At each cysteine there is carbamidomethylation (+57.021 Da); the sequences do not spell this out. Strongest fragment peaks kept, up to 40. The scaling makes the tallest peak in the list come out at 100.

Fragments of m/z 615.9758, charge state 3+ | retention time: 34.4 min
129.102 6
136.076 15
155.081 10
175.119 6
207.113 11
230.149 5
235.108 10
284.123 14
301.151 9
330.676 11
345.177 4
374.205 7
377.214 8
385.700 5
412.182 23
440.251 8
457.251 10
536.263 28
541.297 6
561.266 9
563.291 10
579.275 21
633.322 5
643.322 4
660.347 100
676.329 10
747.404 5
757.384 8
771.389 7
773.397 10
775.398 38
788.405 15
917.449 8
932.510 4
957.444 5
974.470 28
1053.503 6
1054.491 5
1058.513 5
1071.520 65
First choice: YATKDPVPGEQPWTTR
Reliability: 99%
Also possible: none
Modified residues: none; Chemical formula: C83H124N22O26; Theoretical neutral mass: 1844.9057 Da; Error: -0.1 ppm; Share of listed intensity explained: 88%; Cleavages seen: 11 of 15; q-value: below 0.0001; Protein's organism: Sordaria macrospora; Stretches of unproven order: Y1-A2, T3-D5
Peak labels:
129.102 6 <unknown>
136.076 15 <imm Y>
155.081 10 <int PG>
175.119 6 <y1>
207.113 11 <a2>
230.149 5 <int TK>
235.108 10 <b2>
284.123 14 <int PGE>
301.151 9 <unknown>
330.676 11 <y5++>
345.177 4 <int TKD>
374.205 7 <unknown>
377.214 8 <y3>
385.700 5 <y6-H2O++>
412.182 23 <int PGEQ>
440.251 8 <int KDPV>
457.251 10 <unknown>
536.263 28 <y9++>
541.297 6 <unknown>
561.266 9 <b5-H2O>
563.291 10 <y4>
579.275 21 <b5>
633.322 5 <unknown>
643.322 4 <y5-NH3>
660.347 100 <y5>
676.329 10 <b6>
747.404 5 <a7>
757.384 8 <b7-H2O>
771.389 7 <unknown>
773.397 10 <unknown>
775.398 38 <b7>
788.405 15 <y6>
917.449 8 <y7>
932.510 4 <unknown>
957.444 5 <y8-NH3>
974.470 28 <y8>
1053.503 6 <y9-H2O>
1054.491 5 <y9-NH3>
1058.513 5 <b10>
1071.520 65 <y9>

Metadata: Species: Sordaria macrospora. Sample details: strain: R19027 (wild type); genotype: wild type; genome: PRJNA391581; material: mycelium; time: 7 days; medium: BMM liquid medium; method: trypsin digestion, pH 8. Digestion protease: trypsin.